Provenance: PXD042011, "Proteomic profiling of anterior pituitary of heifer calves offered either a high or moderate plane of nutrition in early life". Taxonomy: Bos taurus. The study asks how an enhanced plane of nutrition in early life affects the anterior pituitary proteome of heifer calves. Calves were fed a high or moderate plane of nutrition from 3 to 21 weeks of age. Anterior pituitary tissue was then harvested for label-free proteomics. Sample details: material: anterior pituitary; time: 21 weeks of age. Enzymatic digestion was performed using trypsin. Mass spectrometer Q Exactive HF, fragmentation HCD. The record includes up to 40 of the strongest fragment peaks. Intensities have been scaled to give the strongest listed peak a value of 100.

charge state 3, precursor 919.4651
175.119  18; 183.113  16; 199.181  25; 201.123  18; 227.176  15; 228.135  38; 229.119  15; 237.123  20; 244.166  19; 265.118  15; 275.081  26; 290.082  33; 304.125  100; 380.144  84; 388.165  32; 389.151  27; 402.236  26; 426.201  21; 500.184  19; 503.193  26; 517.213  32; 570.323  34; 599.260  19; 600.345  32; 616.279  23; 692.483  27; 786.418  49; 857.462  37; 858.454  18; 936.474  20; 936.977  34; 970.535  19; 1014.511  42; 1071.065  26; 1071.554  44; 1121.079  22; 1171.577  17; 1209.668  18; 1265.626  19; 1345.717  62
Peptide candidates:
1. LNC[Carbamidomethyl]EVLGVSVDSQFTHLAWINTPR (near certain)
Mods: carbamidomethylation on C3
Matched intensity: 45%
Backbone bonds with an ion: 12 of 23
Protein's organism: Bos taurus
Residues whose order the peaks leave open: L1-N2, G7-V8, S9-V10, D11-H16, I20-P23
Assignments:
175.119  18 y1; 183.113  16 none; 199.181  25 none; 201.123  18 none; 227.176  15 none; 228.135  38 b2; 229.119  15 none; 237.123  20 none; 244.166  19 none; 265.118  15 none; 275.081  26 none; 290.082  33 none; 304.125  100 none; 380.144  84 none; 388.165  32 b3; 389.151  27 internal C[Carbamidomethyl]EV; 402.236  26 none; 426.201  21 none; 500.184  19 b4-NH3; 503.193  26 internal NC[Carbamidomethyl]EV; 517.213  32 b4; 570.323  34 none; 599.260  19 b5-NH3; 600.345  32 y5; 616.279  23 b5; 692.483  27 none; 786.418  49 y6; 857.462  37 y7; 858.454  18 none; 936.474  20 y16^2+; 936.977  34 y16^2+ M+1; 970.535  19 y8; 1014.511  42 y18^2+; 1071.065  26 y19^2+; 1071.554  44 b10; 1121.079  22 none; 1171.577  17 none; 1209.668  18 none; 1265.626  19 none; 1345.717  62 none